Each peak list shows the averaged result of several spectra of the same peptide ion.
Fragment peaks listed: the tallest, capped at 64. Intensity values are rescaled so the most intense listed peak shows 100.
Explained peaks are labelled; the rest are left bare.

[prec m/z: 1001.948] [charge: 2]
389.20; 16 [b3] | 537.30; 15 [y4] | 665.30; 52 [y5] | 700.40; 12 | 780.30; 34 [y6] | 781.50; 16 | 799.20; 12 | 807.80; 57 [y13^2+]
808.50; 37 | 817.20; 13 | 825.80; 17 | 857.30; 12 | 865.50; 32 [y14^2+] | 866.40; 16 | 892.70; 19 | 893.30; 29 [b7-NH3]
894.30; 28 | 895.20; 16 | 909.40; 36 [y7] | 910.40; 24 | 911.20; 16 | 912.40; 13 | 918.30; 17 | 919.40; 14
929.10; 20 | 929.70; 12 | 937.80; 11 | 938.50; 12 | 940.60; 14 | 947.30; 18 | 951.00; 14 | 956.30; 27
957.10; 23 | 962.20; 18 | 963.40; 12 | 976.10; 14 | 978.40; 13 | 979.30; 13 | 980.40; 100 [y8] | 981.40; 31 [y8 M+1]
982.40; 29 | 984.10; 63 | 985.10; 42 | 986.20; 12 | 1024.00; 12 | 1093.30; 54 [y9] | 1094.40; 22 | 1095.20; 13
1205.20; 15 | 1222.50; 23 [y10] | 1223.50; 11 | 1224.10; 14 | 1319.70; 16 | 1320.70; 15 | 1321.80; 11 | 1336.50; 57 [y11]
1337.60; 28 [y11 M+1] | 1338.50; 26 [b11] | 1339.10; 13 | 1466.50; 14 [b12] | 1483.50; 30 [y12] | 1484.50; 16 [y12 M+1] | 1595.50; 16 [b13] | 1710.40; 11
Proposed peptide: C(cam)LDMFNEIAEDKENFK
Estimated probability: 99%
Modifications: carbamidomethylation on C1
Molecular formula: C86H131N21O30S2
Protein's organism: Schizosaccharomyces pombe

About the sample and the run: The sample was taken from Schizosaccharomyces pombe. Fragmentation mode: CID. MS2 resolution: low (0.5 m/z tolerance).